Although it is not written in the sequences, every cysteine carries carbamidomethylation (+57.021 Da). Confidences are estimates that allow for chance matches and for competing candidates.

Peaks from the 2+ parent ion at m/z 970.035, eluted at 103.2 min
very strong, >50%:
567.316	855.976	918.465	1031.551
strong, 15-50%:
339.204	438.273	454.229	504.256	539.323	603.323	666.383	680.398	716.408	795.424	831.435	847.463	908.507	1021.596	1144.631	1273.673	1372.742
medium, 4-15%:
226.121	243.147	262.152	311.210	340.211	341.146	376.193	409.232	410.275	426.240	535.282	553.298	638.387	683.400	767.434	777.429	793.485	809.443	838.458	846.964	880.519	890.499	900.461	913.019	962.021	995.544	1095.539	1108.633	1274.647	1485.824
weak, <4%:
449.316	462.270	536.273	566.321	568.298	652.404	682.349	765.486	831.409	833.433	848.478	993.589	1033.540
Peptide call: DLPQIVELLSDIVQNSR - confident
Modified residues: none
Elemental formula: C84H143N23O29
Theoretical neutral mass: 1938.0422 Da
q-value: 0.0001
Observed mass: 1938.055 Da
Peak assignments: 226.121 [int PQ], 262.152 [y2], 339.204 [int LPQ], 376.193 [y3], 438.273 [int PQIV], 454.229 [b4], 504.256 [y4], 539.323 [a5], 567.316 [b5], 603.323 [y5], 638.387 [a6], 666.383 [b6], 680.398 [int PQIVEL], 716.408 [y6], 767.434 [a7], 795.424 [b7], 831.435 [y7], 846.964 [y15-H2O++], 847.463 [y15-NH3++], 855.976 [y15++], 880.519 [a8], 890.499 [b8-H2O], 900.461 [y8-H2O], 908.507 [b8], 918.465 [y8], 1021.596 [b9], 1031.551 [y9], 1108.633 [b10], 1144.631 [y10], 1273.673 [y11], 1372.742 [y12], 1485.824 [y13]

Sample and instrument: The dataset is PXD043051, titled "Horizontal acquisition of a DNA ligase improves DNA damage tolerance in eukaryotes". Species of origin: Adineta vaga. Enzyme used for proteolysis: trypsin. Tandem mass spectra were obtained on timsTOF Pro.